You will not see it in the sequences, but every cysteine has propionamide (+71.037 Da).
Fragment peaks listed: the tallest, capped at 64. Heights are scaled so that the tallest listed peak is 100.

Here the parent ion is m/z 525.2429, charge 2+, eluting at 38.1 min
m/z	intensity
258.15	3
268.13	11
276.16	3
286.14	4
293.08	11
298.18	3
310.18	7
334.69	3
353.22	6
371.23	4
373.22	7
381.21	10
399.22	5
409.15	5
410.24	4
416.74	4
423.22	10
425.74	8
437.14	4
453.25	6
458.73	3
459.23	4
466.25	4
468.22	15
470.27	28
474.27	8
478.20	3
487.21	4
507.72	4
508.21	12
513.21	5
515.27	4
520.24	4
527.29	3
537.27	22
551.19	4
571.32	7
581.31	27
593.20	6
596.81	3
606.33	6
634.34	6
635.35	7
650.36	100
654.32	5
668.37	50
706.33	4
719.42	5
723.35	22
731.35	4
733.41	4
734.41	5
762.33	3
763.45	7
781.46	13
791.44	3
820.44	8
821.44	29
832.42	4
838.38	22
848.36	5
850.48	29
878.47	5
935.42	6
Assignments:
276.16,y2 +EK
423.22,y3 +F
537.27,y4 +N
723.35,y5 +W
838.38,y6 +D
935.42,y7 +P
468.22,y7++
513.21,b4
258.15,y2-H2O
520.24,y4-NH3
706.33,y5-NH3
Leading candidate: NPDWNFEK - 99%
Share of listed intensity explained: 18%
Source protein: Vesicle-fusing ATPase (NSF, P46459)
Specificity: one end was not made by the enzyme
Order taken from the database: E7-K8

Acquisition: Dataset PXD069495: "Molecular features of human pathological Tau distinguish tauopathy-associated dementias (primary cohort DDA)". Taxon: Homo sapiens. Protease: trypsin. These spectra were measured on timsTOF Pro.